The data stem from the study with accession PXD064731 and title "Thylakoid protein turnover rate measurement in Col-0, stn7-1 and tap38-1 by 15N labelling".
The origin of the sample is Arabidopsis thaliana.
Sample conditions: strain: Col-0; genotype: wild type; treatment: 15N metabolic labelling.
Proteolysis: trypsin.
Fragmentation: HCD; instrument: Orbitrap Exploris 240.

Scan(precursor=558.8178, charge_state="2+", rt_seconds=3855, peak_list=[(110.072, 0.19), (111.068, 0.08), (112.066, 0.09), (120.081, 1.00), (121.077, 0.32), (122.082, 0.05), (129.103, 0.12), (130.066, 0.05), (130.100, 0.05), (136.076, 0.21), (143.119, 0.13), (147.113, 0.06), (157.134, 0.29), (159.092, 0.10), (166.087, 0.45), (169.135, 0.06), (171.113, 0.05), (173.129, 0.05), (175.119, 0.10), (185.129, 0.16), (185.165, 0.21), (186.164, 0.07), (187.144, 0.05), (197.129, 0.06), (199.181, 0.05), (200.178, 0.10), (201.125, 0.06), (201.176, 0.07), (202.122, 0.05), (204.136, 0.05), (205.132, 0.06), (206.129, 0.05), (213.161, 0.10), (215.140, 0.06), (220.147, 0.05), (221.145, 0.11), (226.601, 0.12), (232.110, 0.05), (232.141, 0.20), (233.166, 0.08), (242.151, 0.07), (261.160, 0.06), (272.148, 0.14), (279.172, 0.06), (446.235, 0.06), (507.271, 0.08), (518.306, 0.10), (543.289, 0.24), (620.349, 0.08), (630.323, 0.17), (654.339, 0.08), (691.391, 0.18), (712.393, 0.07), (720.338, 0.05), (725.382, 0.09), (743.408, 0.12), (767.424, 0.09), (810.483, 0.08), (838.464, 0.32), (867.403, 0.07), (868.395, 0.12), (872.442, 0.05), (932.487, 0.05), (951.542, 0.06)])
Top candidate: LAGLGHAAFLF
ID confidence: 99%
Molecular formula: C55H81N13O12 | Theoretical neutral mass: 1115.6128 Da | Bond coverage: 6 of 10 | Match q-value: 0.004 | Termini: one end was not made by the enzyme | Residues whose order the peaks leave open: L1-A2, L4-A7
Ion assignments:
  110.072 imm(H)
  120.081 imm(F)
  157.134 a2
  166.087 y1
  185.129 b2
  242.151 b3
  261.160 y2-18
  279.172 y2
  620.349 b7
  691.391 b8
  838.464 b9
  932.487 y9
  951.542 b10